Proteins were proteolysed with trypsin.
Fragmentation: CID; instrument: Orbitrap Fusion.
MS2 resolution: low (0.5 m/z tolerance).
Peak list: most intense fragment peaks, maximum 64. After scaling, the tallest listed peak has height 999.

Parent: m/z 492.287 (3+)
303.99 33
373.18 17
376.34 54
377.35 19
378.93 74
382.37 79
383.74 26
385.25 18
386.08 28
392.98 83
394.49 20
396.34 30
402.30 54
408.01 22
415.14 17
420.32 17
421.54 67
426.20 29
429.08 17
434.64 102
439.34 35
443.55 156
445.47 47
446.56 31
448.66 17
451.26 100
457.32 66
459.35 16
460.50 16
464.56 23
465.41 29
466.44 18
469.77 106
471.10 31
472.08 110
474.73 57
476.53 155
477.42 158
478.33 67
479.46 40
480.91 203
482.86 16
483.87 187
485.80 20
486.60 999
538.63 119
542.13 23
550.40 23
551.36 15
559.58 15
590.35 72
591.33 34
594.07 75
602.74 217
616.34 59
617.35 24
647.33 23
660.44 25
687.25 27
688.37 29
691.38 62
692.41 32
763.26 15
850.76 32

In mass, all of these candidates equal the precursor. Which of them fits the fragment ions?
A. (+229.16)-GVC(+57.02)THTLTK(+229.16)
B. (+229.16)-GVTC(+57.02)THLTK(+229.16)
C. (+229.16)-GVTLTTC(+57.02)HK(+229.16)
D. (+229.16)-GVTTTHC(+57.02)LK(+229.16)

A; (+229.16)-GVC(+57.02)THTLTK(+229.16). b and y ions matched: 11 for A, 8 for B, 3 for C and 3 for D.

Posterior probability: 99%
Fragment assignments: y(1) at 376.34, y(1) isotope at 377.35, b(5) 2+ at 392.98, b(6) 2+ at 443.55, y(6) 2+ at 465.41, y(2) at 477.42, y(2) isotope at 478.33, parent-H2O 3+ at 486.60, y(3) at 590.35, y(3) isotope at 591.33, b(4) at 647.33, y(4) at 691.38, y(4) isotope at 692.41